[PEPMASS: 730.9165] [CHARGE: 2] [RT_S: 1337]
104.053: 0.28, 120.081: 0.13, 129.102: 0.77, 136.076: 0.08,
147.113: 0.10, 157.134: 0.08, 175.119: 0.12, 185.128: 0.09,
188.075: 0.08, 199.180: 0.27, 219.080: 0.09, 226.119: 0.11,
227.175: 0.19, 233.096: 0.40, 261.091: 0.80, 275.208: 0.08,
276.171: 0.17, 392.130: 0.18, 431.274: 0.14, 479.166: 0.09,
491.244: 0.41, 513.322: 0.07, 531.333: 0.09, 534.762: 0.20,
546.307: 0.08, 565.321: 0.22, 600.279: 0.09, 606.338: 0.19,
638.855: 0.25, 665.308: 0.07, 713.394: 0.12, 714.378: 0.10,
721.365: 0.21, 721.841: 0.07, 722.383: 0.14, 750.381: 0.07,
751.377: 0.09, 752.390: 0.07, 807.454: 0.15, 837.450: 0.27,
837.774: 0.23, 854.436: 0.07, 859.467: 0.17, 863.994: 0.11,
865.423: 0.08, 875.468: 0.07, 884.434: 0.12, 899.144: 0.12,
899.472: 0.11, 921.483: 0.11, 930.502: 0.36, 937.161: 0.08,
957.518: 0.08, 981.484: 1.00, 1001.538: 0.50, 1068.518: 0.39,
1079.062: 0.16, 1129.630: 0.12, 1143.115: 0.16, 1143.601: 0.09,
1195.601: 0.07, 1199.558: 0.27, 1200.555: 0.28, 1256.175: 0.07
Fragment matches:
m/z 1001.538: y10
m/z 930.502: y9
m/z 638.855: y12^2
m/z 565.321: y11^2
m/z 606.338: b12-H2O^2
m/z 859.467: y8
m/z 431.274: y4
m/z 120.081: imm F
m/z 1129.630: y11
m/z 175.119: y1
m/z 713.394: b7-H2O
m/z 714.378: b7-NH3
m/z 531.333: b5
m/z 185.128: b2
m/z 546.307: y5
m/z 157.134: a2
m/z 513.322: b5-H2O
Putative peptide: ALFKAAEALDKAGR [very strong, 99%]
Modifications: none; Formula: C65H109N19O19; Share of listed intensity explained: 24%; Bonds covered: 8 of 13; From protein: Tetratricopeptide TPR_2 repeat protein (Amuc_1240, B2URI0); Neutral mass: 1459.818 Da; Order not shown by the fragments: A1-L2, E7-L9, K11-G13

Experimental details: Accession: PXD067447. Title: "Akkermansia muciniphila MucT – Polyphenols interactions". organism=Akkermansia muciniphila ATCC BAA-835. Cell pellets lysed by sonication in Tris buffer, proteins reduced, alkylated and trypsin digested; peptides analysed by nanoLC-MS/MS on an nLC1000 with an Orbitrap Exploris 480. Conditions of this sample: strain: MucT (ATCC BAA-835); material: cells; medium: basal medium; treatment: vehicle control; time: 21 h. Digestion was done with trypsin. Mass spectrometer: Orbitrap Exploris 480. Fragmentation method: HCD.